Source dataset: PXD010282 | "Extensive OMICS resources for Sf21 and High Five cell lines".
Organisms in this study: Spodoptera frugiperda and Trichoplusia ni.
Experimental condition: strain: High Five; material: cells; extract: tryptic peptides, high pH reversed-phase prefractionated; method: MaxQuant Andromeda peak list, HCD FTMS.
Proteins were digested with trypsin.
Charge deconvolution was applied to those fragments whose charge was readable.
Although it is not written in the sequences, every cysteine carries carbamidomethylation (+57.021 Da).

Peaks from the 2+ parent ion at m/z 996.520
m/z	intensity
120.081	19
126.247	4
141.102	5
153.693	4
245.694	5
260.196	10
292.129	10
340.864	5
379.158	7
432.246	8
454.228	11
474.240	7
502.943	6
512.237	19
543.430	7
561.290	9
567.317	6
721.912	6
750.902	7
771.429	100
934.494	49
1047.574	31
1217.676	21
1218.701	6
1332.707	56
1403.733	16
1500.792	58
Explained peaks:
ion	m/z
y2 +LK	260.196
y4 +GD	432.246
y5 +E	561.290
y7 +PL	771.429
y8 +Y	934.494
y9 +I	1047.574
y11 +GI	1217.676
y12 +N(deam)	1332.707
y13 +A	1403.733
y14 +P	1500.792
y14 2+	750.902
b5-H2O	474.240
int(SFG)	292.129
int(PAN(deam)GI)	454.228
int(PLEGD)	512.237
int(PAN(deam)GII)	567.317
F immonium	120.081
What it could be:
#1 LSFGSPAN(deam)GIIYPLEGDLK (confident, 99%)
Share of listed intensity explained: 89%
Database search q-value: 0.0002
Measured neutral mass: 1991.025 Da